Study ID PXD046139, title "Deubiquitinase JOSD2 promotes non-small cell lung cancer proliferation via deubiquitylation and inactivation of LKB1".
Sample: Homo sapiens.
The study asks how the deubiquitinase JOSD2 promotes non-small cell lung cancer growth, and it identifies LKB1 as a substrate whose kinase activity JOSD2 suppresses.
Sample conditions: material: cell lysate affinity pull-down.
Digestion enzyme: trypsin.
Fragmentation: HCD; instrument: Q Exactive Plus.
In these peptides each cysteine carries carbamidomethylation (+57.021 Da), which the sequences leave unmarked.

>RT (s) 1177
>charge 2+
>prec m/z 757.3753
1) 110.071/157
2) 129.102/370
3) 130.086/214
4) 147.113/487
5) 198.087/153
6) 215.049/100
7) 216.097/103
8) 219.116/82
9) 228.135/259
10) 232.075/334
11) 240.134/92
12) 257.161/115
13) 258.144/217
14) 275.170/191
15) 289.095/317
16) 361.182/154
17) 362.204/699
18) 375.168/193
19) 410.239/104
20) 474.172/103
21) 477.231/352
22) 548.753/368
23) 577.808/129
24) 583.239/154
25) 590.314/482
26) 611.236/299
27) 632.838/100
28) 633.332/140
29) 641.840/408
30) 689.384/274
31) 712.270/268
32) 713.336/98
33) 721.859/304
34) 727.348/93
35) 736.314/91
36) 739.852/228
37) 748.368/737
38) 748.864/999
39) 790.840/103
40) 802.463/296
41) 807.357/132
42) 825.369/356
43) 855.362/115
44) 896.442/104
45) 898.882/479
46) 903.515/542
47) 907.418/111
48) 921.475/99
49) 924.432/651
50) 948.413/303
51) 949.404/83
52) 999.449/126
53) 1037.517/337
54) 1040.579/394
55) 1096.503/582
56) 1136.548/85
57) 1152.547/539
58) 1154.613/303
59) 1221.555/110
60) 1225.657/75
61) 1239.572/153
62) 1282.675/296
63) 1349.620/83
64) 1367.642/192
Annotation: 147.113 (y1 +K); 275.170 (y2 +Q); 362.204 (y3 +S); 477.231 (y4 +D); 590.314 (y5 +L); 689.384 (y6 +V); 802.463 (y7 +L); 903.515 (y8 +T); 1040.579 (y9 +H); 1154.613 (y10 +N); 577.808 (y10++); 1225.657 (y11 +A); 1282.675 (y12 +G); 641.840 (y12++); 721.859 (y13++ +C); 232.075 (b2 +AC); 289.095 (b3 +G); 474.172 (b5 +AN); 611.236 (b6 +H); 825.369 (b8 +TL); 924.432 (b9 +V); 1037.517 (b10 +L); 1152.547 (b11 +D); 1239.572 (b12 +S); 1367.642 (b13 +Q); 129.102 (y1-H2O); 130.086 (y1-NH3); 257.161 (y2-H2O); 258.144 (y2-NH3); 632.838 (y12-H2O++); 633.332 (y12-NH3++); 713.336 (y13-NH3++); 807.357 (b8-H2O); 907.418 (b9-NH3); 1221.555 (b12-H2O); 1349.620 (b13-H2O); 583.239 (a6); 896.442 (a9); 748.368 (precursor-H2O++); 748.864 (precursor-NH3++); 198.087 (int SQ-H2O); 216.097 (int SQ); 110.071 (H immonium)
Sequences that fit:
1) ACGANHTLVLDSQK (99%)
Elemental formula: C62H104N20O22S
Error: +0.4 ppm
Intensity explained: 76%
Cleavages seen: 13 of 13
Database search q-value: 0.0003
Source protein: Protein RCC2 (RCC2, Q9P258)
Position in protein: 336-349